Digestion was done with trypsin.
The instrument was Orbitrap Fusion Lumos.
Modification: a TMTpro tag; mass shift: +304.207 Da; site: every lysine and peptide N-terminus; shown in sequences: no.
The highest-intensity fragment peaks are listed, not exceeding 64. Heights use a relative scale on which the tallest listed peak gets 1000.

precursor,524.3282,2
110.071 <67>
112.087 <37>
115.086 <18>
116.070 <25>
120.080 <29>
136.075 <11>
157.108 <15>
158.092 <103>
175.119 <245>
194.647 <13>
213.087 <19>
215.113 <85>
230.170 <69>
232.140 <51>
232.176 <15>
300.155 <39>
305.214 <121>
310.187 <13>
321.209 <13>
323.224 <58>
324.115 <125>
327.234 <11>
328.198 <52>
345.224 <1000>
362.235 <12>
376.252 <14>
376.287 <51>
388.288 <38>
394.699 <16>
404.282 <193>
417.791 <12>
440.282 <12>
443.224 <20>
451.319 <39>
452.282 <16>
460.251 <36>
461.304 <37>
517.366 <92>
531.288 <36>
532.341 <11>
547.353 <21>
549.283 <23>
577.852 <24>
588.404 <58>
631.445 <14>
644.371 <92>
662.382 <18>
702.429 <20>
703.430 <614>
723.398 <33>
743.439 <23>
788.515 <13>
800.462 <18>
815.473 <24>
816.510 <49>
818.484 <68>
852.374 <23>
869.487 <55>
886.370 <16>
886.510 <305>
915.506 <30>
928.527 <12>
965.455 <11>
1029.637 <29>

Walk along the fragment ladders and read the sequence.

The precursor ion (m/z 524.3282, charge 2+) has a neutral mass of 1046.642 Da.

y ions in order from the C-terminus, measured from water plus a proton (19.018):
y1 175.119: +156.101 = R
y2 232.140: +57.021 = G
y3 345.224: +113.084 = L/I
y4 460.251: +115.027 = D
y5 531.288: +71.037 = A
y6 644.371: +113.083 = L/I
Final y -> MH+: 403.28 = V with the terminal +304.21

Reading from the N-terminal end, the b series starts at a proton (1.007):
b1 404.282: +403.275 = V with the terminal +304.21
b2 517.366: +113.084 = L/I
b3 588.404: +71.038 = A
b4 703.430: +115.026 = D
b5 816.510: +113.080 = L/I
Subtracting water and the last b ion from MH+: 213.13 = a gap consistent with G + R, or N + V

The peptide VLADLGR is the match, with a theoretical mass of 1046.641 Da. These steps cannot tell L from I.

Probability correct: 99%
Fragment annotation: y3 = 345.224, b4 = 703.430, y1 = 175.119, b1 = 404.282, whole tag = 305.214, y1-NH3 = 158.092, b2 = 517.366, y6 = 644.371, y2-NH3 = 215.113, b3 = 588.404, y3-NH3 = 328.198, a1 = 376.287, y2 = 232.140, b5 = 816.510, internal-LAD = 300.155, imm R-NH3 = 112.087, y4 = 460.251, y5 = 531.288, y4-NH3 = 443.224, y1-H2O = 157.108, a5 = 788.515